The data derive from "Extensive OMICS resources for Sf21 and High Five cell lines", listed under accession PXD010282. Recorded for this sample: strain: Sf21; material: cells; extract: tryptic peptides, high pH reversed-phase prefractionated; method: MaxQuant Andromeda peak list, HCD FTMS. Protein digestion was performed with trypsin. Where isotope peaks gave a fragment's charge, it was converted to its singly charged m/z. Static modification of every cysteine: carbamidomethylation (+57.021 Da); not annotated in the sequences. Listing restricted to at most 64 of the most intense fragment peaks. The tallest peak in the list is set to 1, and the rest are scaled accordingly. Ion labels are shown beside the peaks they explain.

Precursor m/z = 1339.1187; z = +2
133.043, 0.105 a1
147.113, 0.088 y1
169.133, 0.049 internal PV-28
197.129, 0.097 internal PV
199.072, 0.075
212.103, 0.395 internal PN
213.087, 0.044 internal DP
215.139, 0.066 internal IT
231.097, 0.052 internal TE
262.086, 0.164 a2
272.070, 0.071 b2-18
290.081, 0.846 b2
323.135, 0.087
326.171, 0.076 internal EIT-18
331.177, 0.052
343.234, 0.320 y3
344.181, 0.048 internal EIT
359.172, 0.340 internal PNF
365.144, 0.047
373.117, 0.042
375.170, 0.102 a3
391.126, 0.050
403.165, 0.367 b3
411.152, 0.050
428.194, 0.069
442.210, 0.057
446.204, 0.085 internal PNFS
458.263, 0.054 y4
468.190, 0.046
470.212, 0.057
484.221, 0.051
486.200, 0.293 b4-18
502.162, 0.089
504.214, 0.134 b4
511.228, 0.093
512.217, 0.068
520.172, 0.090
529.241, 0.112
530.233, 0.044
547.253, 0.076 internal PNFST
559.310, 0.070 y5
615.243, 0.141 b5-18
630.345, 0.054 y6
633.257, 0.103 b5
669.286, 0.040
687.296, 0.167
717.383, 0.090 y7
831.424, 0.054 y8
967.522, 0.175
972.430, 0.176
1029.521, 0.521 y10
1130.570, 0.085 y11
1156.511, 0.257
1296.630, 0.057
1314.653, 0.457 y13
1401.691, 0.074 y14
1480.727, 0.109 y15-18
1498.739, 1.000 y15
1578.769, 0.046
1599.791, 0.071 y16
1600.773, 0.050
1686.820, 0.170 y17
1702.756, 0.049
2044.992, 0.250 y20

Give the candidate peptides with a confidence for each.
CEITEPNFSTPSPSTPTNSATDPVK (confident, 99%)

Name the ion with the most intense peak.
m/z 1498.739 corresponds to y15, i.e. the last 15 residues (PSPSTPTNSATDPVK), charge 1+.

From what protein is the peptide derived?
Partner of Y14 and mago (SFRICE_007003, A0A2H1WK89, Spodoptera frugiperda), residues 114 to 138 (shared; other genes: 1).

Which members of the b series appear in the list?
b2, b3, b4 and b5.